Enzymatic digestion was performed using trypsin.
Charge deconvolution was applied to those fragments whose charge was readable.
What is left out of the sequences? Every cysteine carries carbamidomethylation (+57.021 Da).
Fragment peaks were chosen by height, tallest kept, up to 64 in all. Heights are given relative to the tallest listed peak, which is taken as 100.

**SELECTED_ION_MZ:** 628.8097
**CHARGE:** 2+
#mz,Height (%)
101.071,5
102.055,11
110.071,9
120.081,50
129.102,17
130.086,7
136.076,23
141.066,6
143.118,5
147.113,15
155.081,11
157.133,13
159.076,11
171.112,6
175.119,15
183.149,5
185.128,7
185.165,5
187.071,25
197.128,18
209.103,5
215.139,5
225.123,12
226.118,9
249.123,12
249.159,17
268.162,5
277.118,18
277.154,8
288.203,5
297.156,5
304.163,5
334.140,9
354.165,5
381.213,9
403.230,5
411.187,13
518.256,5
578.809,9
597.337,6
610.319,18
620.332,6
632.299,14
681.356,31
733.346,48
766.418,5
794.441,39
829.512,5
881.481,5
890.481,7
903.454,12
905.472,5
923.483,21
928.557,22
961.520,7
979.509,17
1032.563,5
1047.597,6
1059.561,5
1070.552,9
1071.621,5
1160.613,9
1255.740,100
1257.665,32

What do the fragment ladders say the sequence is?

The precursor at m/z 628.8097, charge 2+, has a neutral mass of 1255.605 Da.

y ions, from the C-terminus, starting at water plus a proton (19.018):
y1 175.119: +156.101 = R
y2 304.163: +129.044 = E
y3 403.230: +99.067 = V
y4 518.256: +115.026 = D
y5 632.299: +114.043 = N
y6 733.346: +101.047 = T
y8 903.454: +170.108 = possibly A + V, or G + L/I
The last y ion falls 353.16 short of MH+, which corresponds to an open gap

For the b series, read from the N-terminus and start from a proton (1.007):
b ion 225.123: +224.116 = an open gap
b ion 354.165: +129.042 = E
b ion 411.187: +57.022 = G

Across the two ladders, b 411.187 to the complement of y 733.346: 113.09 = L/I

Putting the steps together: (224.116 Da)EGLTNDVER. This is not a full sequence. Leu and Ile weigh the same, so both are written L.

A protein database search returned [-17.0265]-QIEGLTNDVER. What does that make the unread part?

224.116 = [-17.0265]-QI (calculated 224.116)
Whole peptide: calculated 1255.604 Da, measured 1255.605.

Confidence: 0.99
Explained peaks: 101.071 Imm-Q | 102.055 Imm-E | 175.119 y1 | 197.128 a2 | 225.123 b2 | 304.163 y2 | 354.165 b3 | 403.230 y3 | 411.187 b4 | 518.256 y4 | 632.299 y5 | 733.346 y6 | 903.454 y8
Another precursor seems to contribute: GEFELATQSFK (2+), giving 147.113 y1 | 187.071 b2 | 334.140 b3 | 381.213 y3 | 610.319 y5 | 681.356 y6 | 794.441 y7 | 923.483 y8 | 1070.552 y9